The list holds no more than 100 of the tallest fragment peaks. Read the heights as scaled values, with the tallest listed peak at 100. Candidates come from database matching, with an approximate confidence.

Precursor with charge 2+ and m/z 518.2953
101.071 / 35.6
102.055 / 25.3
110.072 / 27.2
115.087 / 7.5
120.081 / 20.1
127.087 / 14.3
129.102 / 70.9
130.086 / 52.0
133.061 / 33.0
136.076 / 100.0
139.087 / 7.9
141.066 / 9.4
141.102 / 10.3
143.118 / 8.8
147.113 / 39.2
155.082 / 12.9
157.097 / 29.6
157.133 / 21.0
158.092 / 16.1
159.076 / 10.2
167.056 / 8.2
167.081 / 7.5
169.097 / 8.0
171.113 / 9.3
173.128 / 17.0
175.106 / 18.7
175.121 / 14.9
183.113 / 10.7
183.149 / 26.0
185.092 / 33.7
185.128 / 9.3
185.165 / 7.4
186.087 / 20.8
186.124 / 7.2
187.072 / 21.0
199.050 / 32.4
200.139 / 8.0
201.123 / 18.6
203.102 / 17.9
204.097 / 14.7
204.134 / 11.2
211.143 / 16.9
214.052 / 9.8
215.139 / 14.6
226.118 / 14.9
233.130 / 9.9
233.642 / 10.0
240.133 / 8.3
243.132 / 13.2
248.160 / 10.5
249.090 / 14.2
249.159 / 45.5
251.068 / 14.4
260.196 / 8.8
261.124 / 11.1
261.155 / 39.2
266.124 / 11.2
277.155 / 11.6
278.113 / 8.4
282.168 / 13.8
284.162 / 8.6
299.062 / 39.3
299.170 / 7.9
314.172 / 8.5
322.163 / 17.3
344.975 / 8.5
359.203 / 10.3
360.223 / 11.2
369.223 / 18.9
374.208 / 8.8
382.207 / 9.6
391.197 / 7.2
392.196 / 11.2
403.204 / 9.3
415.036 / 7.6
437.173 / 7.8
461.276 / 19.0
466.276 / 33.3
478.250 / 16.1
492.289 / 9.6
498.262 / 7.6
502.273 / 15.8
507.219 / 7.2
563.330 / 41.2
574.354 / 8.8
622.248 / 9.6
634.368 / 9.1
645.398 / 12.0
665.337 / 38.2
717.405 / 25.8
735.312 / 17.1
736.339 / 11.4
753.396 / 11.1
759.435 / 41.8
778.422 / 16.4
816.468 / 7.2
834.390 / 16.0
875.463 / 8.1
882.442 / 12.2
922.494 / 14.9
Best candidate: IYNALTVGGK [firm]
Modifications: none
Elemental formula: C47H78N12O14
Monoisotopic mass: 1034.5760 Da
Precursor mass error: +0.0 ppm
Share of listed intensity explained: 28%
Bond coverage: 9 of 9
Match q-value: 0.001
Protein match: ATP synthase subunit beta, chloroplastic (atpB, P32978)
Observed mass: 1034.576 Da
Cleavage: one end was not made by the enzyme
Stretches of unproven order: none
Peak labels: [(147.113, "y1+"), (204.134, "y2+"), (261.155, "y3+"), (360.223, "y4+"), (461.276, "y5+"), (574.354, "y6+"), (645.398, "y7+"), (759.435, "y8+"), (922.494, "y9+"), (277.155, "b2+"), (391.197, "b3+"), (129.102, "y1-H2O+"), (130.086, "y1-NH3+"), (186.124, "y2-H2O+"), (249.159, "a2+"), (299.170, "internal NAL"), (136.076, "Y immonium")]

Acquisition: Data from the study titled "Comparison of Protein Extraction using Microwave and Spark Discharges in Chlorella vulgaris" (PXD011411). Material from Chlorella vulgaris was analysed. Recorded for this sample: material: whole cells; treatment: spark discharge; extract: pellet; time: directly processed. Digest: trypsin. Mass spectrometer: Q Exactive. Fragmentation method: HCD.